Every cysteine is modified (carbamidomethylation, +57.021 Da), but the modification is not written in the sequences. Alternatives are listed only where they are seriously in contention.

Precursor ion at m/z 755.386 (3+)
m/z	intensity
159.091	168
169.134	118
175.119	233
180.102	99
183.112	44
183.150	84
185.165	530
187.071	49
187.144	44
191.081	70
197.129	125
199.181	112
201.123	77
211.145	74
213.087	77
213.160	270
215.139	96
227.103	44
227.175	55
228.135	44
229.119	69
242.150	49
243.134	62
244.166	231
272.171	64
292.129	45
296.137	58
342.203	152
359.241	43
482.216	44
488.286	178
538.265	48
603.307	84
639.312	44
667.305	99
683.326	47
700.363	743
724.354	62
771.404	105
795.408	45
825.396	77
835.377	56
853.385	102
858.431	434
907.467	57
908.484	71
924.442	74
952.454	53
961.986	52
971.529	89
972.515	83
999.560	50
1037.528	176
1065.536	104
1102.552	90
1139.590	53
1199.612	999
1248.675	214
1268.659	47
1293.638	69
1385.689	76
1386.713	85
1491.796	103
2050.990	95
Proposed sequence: LVELETGHWPMLSAPDELAR
How sure: 99%
Alternative assignments: nothing close
Formula: C101H158N26O31S; Theoretical neutral mass: 2263.1307 Da; Matched intensity: 62%; Source protein: Alpha/beta hydrolase family protein (SRIMR7_37690, A0ABY3ZDP5); Location: 205-224; Observed mass: 2263.136 Da
Fragment assignments:
ion	m/z
immonium W	159.091
y1	175.119
internal LS-H2O	183.112
a2	185.165
internal LS	201.123
internal PD	213.087
b2	213.160
internal EL-CO	215.139
internal VE	229.119
internal EL	243.134
internal TGH	296.137
b3	342.203
y3	359.241
internal TGHW	482.216
y4	488.286
y5	603.307
y6-NH3	683.326
y6	700.363
y7	771.404
y8	858.431
y17^2+	961.986
y9	971.529
b9	1065.536
y10	1102.552
y11	1199.612
b11	1293.638
y12	1385.689

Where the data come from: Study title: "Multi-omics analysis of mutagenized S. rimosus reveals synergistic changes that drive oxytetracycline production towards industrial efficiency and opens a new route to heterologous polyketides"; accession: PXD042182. The analysed material came from Streptomyces rimosus subsp. rimosus. Sample conditions: material: cells. The enzyme used for digestion was trypsin. Instrument for these spectra: Q Exactive HF. Fragment peaks have been charge-reduced to 1+ wherever their charge could be determined.